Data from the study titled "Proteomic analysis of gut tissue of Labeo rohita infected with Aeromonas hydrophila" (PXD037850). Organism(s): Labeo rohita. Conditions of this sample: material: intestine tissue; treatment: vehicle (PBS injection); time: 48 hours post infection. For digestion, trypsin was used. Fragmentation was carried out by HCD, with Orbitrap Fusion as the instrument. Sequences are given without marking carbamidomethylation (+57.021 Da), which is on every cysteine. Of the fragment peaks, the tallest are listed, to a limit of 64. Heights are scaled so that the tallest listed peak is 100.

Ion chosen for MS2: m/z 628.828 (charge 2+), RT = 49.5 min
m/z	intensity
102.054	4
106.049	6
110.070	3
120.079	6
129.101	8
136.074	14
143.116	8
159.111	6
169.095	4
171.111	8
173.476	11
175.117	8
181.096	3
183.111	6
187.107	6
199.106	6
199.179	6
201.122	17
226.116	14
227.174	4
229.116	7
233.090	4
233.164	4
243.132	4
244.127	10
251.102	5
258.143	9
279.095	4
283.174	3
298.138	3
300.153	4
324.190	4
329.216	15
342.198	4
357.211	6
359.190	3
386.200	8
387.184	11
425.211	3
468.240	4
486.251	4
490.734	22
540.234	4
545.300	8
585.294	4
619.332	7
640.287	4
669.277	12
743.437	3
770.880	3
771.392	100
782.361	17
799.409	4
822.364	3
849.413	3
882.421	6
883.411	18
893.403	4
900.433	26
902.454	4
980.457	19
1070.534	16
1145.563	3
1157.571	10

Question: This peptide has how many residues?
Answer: Residue count: 11.

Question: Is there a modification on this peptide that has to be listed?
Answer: No.

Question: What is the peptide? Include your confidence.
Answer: VSGLEPELQER [near certain, 99%]

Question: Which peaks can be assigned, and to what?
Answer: 771.392 (y6), 900.433 (y7), 883.411 (y7-NH3), 1070.534 (y9), 329.216 (a4), 226.116 (b3-H2O), 387.184 (internal-SGLE), 244.127 (b3), 1157.571 (y10), 258.143 (internal-SGL), 175.117 (y1), 143.116 (internal-GL-CO), 171.111 (internal-GL), 386.200 (y6++), 545.300 (y4), 159.111 (a2), 187.107 (b2), 357.211 (b4), 882.421 (y7-H2O), 300.153 (internal-GLE), 486.251 (b5), 468.240 (b5-H2O), 102.054 (imm(E)), 243.132 (internal-LE), 169.095 (b2-H2O)

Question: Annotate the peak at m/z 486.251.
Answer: The peak at m/z 486.251 is b5: the first 5 residues (VSGLE), charge 1+.

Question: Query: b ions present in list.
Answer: b2, b3, b4 and b5.

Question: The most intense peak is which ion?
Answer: The peak at m/z 771.392 is assigned to y6, which represents the last 6 residues (PELQER), charge 1+.